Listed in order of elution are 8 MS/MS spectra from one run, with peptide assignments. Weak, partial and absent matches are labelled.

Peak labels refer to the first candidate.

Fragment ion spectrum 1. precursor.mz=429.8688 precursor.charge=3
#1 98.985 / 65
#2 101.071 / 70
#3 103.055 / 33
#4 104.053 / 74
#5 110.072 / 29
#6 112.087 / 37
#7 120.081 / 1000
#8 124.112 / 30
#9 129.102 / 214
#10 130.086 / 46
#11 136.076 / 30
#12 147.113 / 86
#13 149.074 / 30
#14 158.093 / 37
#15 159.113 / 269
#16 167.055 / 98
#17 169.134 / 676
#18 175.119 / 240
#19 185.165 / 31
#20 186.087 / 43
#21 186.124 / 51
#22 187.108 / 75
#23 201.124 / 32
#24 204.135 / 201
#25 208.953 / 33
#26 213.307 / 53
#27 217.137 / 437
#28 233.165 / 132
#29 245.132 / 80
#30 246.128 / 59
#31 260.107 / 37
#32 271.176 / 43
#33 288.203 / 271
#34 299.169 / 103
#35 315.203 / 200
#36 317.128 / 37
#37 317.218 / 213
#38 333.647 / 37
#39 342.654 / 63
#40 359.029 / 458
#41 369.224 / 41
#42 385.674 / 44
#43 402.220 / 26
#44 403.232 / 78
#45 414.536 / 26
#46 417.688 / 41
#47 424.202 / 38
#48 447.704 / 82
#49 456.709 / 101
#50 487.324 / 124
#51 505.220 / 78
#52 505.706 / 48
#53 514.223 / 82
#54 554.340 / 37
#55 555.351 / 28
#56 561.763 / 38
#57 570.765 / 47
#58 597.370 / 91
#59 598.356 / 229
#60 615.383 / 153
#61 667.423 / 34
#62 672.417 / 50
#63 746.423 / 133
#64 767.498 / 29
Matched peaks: 175.119 -> y1 +R, 288.203 -> y2 +L, 403.232 -> y3 +D, 456.709 -> y7^2+, 514.223 -> y8^2+ +D, 570.765 -> y9^2+ +I, 385.674 -> b6^2+, 158.093 -> y1-NH3, 271.176 -> y2-NH3, 447.704 -> y7-H2O^2+, 505.220 -> y8-H2O^2+, 505.706 -> y8-NH3^2+, 561.763 -> y9-H2O^2+, 233.165 -> a2, 112.087 -> imm(R-NH3), 120.081 -> imm(F)
Assignment: FIDIDKDDLR with a calcium ion in place of two protons (+37.947 Da) (unlocalised)
Certainty: 90%

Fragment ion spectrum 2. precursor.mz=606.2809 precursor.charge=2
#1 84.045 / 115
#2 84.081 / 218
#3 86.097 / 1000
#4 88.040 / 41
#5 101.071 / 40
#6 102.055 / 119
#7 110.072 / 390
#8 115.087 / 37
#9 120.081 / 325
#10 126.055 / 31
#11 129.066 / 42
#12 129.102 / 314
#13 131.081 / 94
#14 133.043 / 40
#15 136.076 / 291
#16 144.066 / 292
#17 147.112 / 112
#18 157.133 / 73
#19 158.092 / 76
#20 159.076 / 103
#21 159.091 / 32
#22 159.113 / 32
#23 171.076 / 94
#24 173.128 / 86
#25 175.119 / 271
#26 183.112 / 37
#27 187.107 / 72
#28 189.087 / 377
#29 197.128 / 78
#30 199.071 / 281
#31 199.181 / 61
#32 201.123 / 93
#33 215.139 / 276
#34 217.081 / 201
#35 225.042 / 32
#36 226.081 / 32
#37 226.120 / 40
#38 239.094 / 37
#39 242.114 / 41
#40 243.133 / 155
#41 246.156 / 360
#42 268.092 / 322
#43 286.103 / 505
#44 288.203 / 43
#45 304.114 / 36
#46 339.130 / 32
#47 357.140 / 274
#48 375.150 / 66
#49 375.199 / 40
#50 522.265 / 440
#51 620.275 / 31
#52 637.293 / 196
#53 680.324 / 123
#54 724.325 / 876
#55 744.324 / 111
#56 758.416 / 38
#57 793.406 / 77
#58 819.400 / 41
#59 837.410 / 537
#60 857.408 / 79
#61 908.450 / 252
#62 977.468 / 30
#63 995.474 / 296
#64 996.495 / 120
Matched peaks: 175.119 -> y1 +R, 246.156 -> y2 +A, 375.199 -> y3 +E, 522.265 -> y4 +F, 637.293 -> y5 +D, 724.325 -> y6 +S, 837.410 -> y7 +L, 908.450 -> y8 +A, 995.474 -> y9 +S, 217.081 -> b2 +DT, 304.114 -> b3 +S, 375.150 -> b4 +A, 158.092 -> y1-NH3, 620.275 -> y5-NH3, 819.400 -> y7-H2O, 977.468 -> y9-H2O, 199.071 -> b2-H2O, 286.103 -> b3-H2O, 357.140 -> b4-H2O, 88.040 -> a1, 189.087 -> a2, 131.081 -> int SA-CO, 159.076 -> int SA, 173.128 -> int LS-CO, 183.112 -> int LS-H2O, 201.123 -> int LS, 84.045 -> imm(E-H2O), 86.097 -> imm(L/I), 102.055 -> imm(E), 120.081 -> imm(F)
Assignment: DTSALSDFEAR
Certainty: 75%
Not ruled out: another sequence or form (prob. 25%)

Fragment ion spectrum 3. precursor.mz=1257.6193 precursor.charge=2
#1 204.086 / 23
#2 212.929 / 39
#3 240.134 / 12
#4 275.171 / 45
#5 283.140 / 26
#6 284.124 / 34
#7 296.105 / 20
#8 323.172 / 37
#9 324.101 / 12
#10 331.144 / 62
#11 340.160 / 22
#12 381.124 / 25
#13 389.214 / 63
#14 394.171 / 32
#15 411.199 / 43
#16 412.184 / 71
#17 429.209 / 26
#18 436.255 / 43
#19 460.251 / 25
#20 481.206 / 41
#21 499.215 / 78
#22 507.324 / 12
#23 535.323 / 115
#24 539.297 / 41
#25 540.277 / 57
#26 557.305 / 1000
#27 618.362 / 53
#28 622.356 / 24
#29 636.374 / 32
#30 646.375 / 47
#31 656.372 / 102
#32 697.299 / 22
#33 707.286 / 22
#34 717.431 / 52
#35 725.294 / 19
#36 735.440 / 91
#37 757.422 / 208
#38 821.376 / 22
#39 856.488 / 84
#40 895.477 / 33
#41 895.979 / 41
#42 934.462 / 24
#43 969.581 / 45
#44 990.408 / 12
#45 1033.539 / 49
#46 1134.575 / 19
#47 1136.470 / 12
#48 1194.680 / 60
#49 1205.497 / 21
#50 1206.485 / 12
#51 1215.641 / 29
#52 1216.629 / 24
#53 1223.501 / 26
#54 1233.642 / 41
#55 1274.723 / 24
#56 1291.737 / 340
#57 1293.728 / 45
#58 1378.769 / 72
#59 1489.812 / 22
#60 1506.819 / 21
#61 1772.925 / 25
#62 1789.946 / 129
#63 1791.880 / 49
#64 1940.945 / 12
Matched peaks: 275.171 -> y3 +GAK, 389.214 -> y4 +N, 460.251 -> y5 +A, 557.305 -> y6 +P, 656.372 -> y7 +V, 757.422 -> y8 +T, 856.488 -> y9 +V, 969.581 -> y10 +L, 1194.680 -> y12 +PQ, 1291.737 -> y13 +P, 646.375 -> y13^2+, 1378.769 -> y14 +S, 1506.819 -> y15 +Q, 1789.946 -> y18 +PGE, 895.477 -> y18^2+, 331.144 -> b3 +GLC[Carbamidomethyl], 725.294 -> b7, 1136.470 -> b11, 1223.501 -> b12 +S, 540.277 -> y6-NH3, 1274.723 -> y13-NH3, 1489.812 -> y15-NH3, 1772.925 -> y18-NH3, 707.286 -> b7-H2O, 990.408 -> b10-H2O, 1205.497 -> b12-H2O, 1206.485 -> b12-NH3, 697.299 -> a7, 283.140 -> int PAN, 284.124 -> int PGE, 296.105 -> int C[Carbamidomethyl]Y-CO, 323.172 -> int PPQ, 324.101 -> int C[Carbamidomethyl]Y, 340.160 -> int PANG, 381.124 -> int C[Carbamidomethyl]YG, 411.199 -> int PANGA, 412.184 -> int PGEQ, 436.255 -> int PPQL, 499.215 -> int PGEQS, 535.323 -> int PPQLV, 636.374 -> int PPQLVT, 895.979 -> y18^2+ isotope
Assignment: GLC[Carbamidomethyl]YGSSPGEQSPPQLVTVPANGAK
Certainty: 75%
Not ruled out: another sequence or form (prob. 25%)

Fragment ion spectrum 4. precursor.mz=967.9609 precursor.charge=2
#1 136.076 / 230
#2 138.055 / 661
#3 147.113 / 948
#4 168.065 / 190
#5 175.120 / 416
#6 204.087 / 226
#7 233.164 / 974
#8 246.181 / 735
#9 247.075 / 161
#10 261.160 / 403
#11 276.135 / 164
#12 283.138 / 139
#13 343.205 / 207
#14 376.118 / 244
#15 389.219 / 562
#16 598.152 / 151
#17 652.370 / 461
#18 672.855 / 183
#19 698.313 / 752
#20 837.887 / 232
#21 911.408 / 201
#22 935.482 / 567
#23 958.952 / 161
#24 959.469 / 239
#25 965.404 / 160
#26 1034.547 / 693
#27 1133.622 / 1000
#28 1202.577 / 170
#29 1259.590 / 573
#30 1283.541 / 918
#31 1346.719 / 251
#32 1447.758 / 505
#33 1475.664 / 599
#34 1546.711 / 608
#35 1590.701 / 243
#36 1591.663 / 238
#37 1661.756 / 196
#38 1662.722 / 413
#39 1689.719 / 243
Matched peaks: 147.113 -> y1 +K, 246.181 -> y2 +V, 652.370 -> y6, 1202.577 -> y11, 1259.590 -> y12 +G, 1475.664 -> y14 +TD, 1546.711 -> y15 +A, 837.887 -> y16^2+ +Q, 911.408 -> y17^2+ +F, 261.160 -> b2 +IF, 389.219 -> b3 +Q, 1283.541 -> b12, 1689.719 -> b16, 233.164 -> a2, 958.952 -> p-H2O^2+, 276.135 -> int FQ, 136.076 -> imm(Y)
Assignment: IFQATDGGIENDYGSVVK plus a sodium ion in place of a proton (+21.982 Da), site not determined
Certainty: 90%

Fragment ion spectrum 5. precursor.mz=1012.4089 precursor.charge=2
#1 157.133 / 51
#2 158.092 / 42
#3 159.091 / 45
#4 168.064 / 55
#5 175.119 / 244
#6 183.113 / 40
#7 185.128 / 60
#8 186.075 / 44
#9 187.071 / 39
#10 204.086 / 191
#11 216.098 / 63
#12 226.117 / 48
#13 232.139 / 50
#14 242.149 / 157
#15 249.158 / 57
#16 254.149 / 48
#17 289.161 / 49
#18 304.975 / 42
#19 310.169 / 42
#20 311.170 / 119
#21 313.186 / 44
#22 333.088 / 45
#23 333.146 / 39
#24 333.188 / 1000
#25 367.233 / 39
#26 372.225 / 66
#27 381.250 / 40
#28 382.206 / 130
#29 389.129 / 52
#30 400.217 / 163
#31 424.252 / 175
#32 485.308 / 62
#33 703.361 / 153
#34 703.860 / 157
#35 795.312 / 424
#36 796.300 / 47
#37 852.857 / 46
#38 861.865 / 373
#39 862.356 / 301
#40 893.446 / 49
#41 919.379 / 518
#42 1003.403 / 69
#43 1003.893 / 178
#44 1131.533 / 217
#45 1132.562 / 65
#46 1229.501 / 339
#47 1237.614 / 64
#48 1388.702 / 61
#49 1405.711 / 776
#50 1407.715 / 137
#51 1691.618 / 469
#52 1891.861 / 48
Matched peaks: 175.119 -> y1 +R, 232.139 -> y2 +G, 333.188 -> y3 +T, 1229.501 -> y11, 861.865 -> y16^2+, 919.379 -> y17^2+ +D, 187.071 -> b2 +AD, 389.129 -> b4 +DS, 795.312 -> b8, 1691.618 -> b16, 158.092 -> y1-NH3, 852.857 -> y16-H2O^2+, 1003.403 -> p-H2O^2+, 1003.893 -> p-NH3^2+, 159.091 -> imm(W)
Assignment: ADDSVLGDAGGYSC[Carbamidomethyl]WDTGR plus a sodium ion in place of a proton (+21.982 Da), site not determined
Certainty: 35%
Not ruled out: another sequence or form (prob. 65%)

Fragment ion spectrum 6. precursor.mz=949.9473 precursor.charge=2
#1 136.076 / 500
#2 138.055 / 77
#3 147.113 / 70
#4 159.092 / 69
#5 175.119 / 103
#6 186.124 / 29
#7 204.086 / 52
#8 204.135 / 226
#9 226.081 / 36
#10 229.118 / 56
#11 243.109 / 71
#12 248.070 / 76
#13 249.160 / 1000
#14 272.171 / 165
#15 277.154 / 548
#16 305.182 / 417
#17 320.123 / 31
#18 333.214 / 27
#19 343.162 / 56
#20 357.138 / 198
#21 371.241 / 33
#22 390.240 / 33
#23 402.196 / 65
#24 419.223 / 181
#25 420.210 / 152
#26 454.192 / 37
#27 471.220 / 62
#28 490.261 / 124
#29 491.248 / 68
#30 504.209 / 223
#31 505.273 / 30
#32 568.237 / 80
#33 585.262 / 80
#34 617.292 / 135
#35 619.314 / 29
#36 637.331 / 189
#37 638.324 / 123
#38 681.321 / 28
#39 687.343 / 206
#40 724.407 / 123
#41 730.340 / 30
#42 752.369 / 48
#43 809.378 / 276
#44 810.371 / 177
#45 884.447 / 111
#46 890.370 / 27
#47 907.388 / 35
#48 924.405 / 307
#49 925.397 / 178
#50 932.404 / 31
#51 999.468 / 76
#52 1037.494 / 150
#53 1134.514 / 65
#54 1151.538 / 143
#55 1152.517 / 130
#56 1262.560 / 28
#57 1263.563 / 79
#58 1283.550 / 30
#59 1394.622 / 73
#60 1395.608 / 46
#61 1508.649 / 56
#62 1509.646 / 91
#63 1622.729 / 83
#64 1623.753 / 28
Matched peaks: 147.113 -> y1 +K, 204.135 -> y2 +G, 305.182 -> y3 +T, 419.223 -> y4 +N, 490.261 -> y5 +A, 637.331 -> y6 +F, 809.378 -> y8 +GD, 924.405 -> y9 +D, 1037.494 -> y10 +L, 1152.517 -> y11 +N[Deamidated], 1394.622 -> y13 +NQ, 1509.646 -> y14 +D, 1622.729 -> y15 +L, 277.154 -> b2 +YI, 390.240 -> b3 +L, 619.314 -> b5 +DN, 1262.560 -> b11, 186.124 -> y2-H2O, 402.196 -> y4-NH3, 907.388 -> y9-NH3, 454.192 -> y9-NH3^2+, 1134.514 -> y11-H2O, 1263.563 -> y12-NH3, 730.340 -> b6-NH3, 249.160 -> a2, 229.118 -> int LD, 243.109 -> int NQ, 320.123 -> int GDF, 343.162 -> int LDN, 471.220 -> int LDNQ, 136.076 -> imm(Y)
Assignment: YILDNQN[Deamidated]LDGDFANTGK
Certainty: 85%
Not ruled out: YILDNQ[Deamidated]NLDGDFANTGK (prob. 10%)
Same sequence; the site is what is uncertain.
Modified residues: deamidation on N7
Protein's organism: Dreissena polymorpha

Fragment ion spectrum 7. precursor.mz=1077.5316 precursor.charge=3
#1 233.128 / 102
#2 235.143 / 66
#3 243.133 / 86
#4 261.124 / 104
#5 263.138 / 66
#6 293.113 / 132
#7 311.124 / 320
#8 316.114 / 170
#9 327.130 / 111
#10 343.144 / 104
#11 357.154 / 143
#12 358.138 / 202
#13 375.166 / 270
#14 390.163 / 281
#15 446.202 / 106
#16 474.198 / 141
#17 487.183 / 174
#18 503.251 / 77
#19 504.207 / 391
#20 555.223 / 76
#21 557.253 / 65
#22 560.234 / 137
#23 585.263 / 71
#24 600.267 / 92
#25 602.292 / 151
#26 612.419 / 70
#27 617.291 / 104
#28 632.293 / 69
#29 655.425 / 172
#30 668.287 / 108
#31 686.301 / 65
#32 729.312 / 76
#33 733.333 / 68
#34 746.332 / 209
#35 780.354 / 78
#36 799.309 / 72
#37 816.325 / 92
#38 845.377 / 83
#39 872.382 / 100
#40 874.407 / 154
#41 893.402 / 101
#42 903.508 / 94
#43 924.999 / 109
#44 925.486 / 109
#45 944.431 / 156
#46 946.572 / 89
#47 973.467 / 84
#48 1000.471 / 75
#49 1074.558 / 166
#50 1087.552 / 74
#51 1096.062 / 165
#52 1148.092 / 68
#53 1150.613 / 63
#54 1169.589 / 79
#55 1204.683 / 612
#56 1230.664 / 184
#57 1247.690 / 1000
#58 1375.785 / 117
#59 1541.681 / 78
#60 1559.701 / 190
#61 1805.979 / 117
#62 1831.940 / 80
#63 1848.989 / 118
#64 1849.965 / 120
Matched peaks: 655.425 -> y5, 1247.690 -> y11, 1375.785 -> y12 +K, 1848.989 -> y16, 924.999 -> y16^2+, 1096.062 -> y19^2+ +PNM, 1169.589 -> y20^2+ +F, 375.166 -> b3 +NPY, 504.207 -> b4 +E, 617.291 -> b5 +I, 746.332 -> b6 +E, 893.402 -> b7 +F, 1230.664 -> y11-NH3, 1831.940 -> y16-NH3, 1087.552 -> y19-NH3^2+, 357.154 -> b3-H2O, 358.138 -> b3-NH3, 487.183 -> b4-NH3, 600.267 -> b5-NH3, 729.312 -> b6-NH3, 233.128 -> int PY-CO, 243.133 -> int EI, 261.124 -> int PY, 293.113 -> int YE, 327.130 -> int PDN, 343.144 -> int PNM, 390.163 -> int PYE, 474.198 -> int PDNF, 503.251 -> int PYEI, 555.223 -> int PNMPD, 602.292 -> int PDNFK, 632.293 -> int PYEIE
Assignment: NPYEIEFFPNMPDNFKPGFGAYPVK[Carbamyl]IR
Certainty: 35%
Not ruled out: another sequence or form (prob. 65%)

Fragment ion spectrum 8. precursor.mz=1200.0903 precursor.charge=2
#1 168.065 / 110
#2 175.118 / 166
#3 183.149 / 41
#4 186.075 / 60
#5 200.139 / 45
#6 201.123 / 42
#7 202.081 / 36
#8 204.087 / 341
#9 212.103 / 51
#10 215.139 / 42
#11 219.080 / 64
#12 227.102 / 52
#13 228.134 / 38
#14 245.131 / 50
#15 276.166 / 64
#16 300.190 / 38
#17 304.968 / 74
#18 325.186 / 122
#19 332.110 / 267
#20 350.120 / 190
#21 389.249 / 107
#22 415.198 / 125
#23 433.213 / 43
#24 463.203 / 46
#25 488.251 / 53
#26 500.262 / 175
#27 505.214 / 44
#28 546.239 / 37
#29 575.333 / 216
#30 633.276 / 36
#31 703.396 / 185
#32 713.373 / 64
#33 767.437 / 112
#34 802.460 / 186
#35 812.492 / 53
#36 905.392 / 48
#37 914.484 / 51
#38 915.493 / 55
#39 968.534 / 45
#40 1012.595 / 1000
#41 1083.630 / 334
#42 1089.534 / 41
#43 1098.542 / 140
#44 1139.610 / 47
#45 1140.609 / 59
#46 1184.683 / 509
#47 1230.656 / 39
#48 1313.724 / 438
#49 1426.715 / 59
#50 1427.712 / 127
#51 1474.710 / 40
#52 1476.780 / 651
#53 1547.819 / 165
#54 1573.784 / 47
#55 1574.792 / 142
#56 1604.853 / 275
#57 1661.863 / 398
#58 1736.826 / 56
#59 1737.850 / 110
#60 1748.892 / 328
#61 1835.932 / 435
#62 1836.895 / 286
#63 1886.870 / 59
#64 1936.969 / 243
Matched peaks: 175.118 -> y1 +R, 276.166 -> y2 +T, 389.249 -> y3 +L, 575.333 -> y4 +W, 703.396 -> y5 +Q, 802.460 -> y6 +V, 1012.595 -> y8 +PI, 1083.630 -> y9 +A, 1184.683 -> y10 +T, 1313.724 -> y11 +E, 1476.780 -> y12 +Y, 1547.819 -> y13 +A, 1604.853 -> y14 +G, 1661.863 -> y15 +G, 1748.892 -> y16 +S, 1835.932 -> y17 +S, 1936.969 -> y18 +T, 219.080 -> b2 +MS, 350.120 -> b3 +M, 463.203 -> b4 +L, 332.110 -> b3-H2O, 546.239 -> b5-H2O, 633.276 -> b6-H2O, 905.392 -> b10-H2O, 200.139 -> int VQ-CO, 202.081 -> int SGG, 215.139 -> int LT, 228.134 -> int VQ, 245.131 -> int ML, 433.213 -> int SMLT
Assignment: MSMLTSSGGAYETAPIVQWLTR
Certainty: 99%
Modified residues: none

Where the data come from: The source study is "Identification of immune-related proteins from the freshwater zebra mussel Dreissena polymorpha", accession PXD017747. Sample source (organism): Dreissena polymorpha. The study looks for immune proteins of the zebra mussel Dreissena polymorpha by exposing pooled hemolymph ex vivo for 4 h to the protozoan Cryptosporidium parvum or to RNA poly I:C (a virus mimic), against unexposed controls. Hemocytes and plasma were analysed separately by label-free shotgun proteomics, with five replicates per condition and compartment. Proteolysis: trypsin. Tandem mass spectra were obtained on Q Exactive HF.